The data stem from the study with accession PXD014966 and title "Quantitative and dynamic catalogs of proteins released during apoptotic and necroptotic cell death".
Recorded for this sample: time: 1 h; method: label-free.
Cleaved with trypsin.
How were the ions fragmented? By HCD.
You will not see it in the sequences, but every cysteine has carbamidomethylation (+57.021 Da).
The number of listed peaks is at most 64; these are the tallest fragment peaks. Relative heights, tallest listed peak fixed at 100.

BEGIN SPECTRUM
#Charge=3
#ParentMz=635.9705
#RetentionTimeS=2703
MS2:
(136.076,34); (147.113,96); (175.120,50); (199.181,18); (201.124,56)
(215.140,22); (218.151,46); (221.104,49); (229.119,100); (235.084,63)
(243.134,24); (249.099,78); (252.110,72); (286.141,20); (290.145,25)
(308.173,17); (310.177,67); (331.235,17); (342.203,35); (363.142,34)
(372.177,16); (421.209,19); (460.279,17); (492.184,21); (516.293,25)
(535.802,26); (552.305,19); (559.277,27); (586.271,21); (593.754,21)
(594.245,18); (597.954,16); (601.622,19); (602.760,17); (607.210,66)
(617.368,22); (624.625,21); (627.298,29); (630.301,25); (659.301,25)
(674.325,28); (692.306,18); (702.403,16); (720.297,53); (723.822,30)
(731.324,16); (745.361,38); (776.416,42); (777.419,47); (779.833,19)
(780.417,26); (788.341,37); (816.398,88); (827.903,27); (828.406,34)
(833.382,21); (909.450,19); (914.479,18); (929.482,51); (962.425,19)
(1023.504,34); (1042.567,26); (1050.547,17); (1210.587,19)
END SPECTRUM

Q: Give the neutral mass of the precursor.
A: 1904.890 Da, calculated as (m/z − 1.00728) × 3.

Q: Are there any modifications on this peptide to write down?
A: None.

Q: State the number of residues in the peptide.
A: The peptide is 16 residues long.

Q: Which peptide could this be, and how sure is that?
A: NHGLHHCNSFLEELAK (99%)

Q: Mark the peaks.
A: [(147.11, "y1"), (218.15, "y2"), (331.24, "y3"), (460.28, "y4"), (702.40, "y6"), (1050.55, "y9"), (1210.59, "y10"), (674.33, "y11(2+)"), (827.90, "y14(2+)"), (252.11, "b2"), (559.28, "b5"), (602.76, "b10(2+)"), (659.30, "b11(2+)"), (723.82, "b12(2+)"), (788.34, "b13(2+)"), (201.12, "y2-NH3"), (235.08, "b2-NH3"), (593.75, "b10-H2O(2+)"), (594.25, "b10-NH3(2+)"), (779.83, "b13-NH3(2+)"), (630.30, "p-NH3(3+)"), (308.17, "HGL internal"), (372.18, "LEE internal"), (828.41, "y14(2+) isotope")]

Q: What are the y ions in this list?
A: y1, y2, y3, y4, y6, y9, y10, y11 and y14.

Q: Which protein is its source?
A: Nck-associated protein 1-like (NCKAP1L, P55160), residues 592 to 607.

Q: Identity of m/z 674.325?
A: What appears at m/z 674.325 is y11(2+), namely the last 11 residues (HCNSFLEELAK), charge 2+.